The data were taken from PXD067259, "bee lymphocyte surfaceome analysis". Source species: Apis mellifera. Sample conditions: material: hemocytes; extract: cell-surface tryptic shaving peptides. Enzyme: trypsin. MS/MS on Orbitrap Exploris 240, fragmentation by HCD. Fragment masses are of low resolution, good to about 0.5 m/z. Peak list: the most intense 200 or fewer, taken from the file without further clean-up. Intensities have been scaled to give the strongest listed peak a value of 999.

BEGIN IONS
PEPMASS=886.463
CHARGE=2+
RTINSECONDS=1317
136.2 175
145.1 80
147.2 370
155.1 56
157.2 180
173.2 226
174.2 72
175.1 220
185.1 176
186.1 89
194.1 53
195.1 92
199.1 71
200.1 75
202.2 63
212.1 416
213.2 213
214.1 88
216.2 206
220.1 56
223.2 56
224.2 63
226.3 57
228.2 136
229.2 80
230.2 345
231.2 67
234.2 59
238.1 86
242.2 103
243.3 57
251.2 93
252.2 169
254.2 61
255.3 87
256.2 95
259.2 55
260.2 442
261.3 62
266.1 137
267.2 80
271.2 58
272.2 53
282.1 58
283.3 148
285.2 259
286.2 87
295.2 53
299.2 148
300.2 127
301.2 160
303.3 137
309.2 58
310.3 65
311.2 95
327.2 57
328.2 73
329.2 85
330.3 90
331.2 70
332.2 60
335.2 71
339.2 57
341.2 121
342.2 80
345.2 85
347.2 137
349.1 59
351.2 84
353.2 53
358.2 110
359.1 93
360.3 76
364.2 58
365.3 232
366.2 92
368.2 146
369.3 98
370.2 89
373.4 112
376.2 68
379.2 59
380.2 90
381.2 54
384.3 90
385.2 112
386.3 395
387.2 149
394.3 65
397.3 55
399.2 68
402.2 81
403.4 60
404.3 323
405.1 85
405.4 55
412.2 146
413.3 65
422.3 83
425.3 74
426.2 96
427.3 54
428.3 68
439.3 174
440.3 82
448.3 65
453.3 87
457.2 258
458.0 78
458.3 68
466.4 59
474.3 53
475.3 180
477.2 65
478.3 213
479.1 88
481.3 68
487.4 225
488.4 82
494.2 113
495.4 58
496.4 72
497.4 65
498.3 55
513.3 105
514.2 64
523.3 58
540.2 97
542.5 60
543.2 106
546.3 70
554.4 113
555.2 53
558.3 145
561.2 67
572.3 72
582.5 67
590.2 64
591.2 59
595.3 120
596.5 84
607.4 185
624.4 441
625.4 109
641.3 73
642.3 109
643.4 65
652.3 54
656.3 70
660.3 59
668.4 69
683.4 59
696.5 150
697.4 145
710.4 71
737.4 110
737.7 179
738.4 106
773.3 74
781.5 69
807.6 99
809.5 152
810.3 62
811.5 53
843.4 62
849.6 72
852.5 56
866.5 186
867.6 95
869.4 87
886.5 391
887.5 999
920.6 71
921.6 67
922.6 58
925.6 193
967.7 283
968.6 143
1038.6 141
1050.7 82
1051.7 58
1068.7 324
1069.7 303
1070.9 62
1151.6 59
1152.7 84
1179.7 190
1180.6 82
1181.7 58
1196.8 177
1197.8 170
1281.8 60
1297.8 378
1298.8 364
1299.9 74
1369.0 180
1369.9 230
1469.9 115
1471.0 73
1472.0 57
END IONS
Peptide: SSQTATQTTELHNIIK, 0.99
PTMs: none
Explained intensity: 26%
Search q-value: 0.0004
Species: Apis mellifera
Neutral mass: 1770.911 Da
Peak annotations: 260.2 y(2), 624.4 y(5), 386.3 b(4)-H2O, 1297.8 y(11), 147.2 y(1) or a(2), 1298.8 y(11) M+1, 1068.7 y(9), 404.3 b(4), 967.7 y(8), 285.2 b(3)-H2O, 487.4 y(4), 175.1 b(2), 866.5 y(7), 157.2 b(2)-H2O, 475.3 b(5), 1369.0 y(12), 1196.8 y(10), 558.3 b(6)-H2O, 968.6 y(8) M+1, 303.3 b(3), 1469.9 y(13), 373.4 y(3), 625.4 y(5) M+1, 867.6 y(7) M+1, 488.4 y(4) M+1, 1050.7 y(9)-H2O, 1471.0 y(13) M+1, 849.6 y(7)-NH3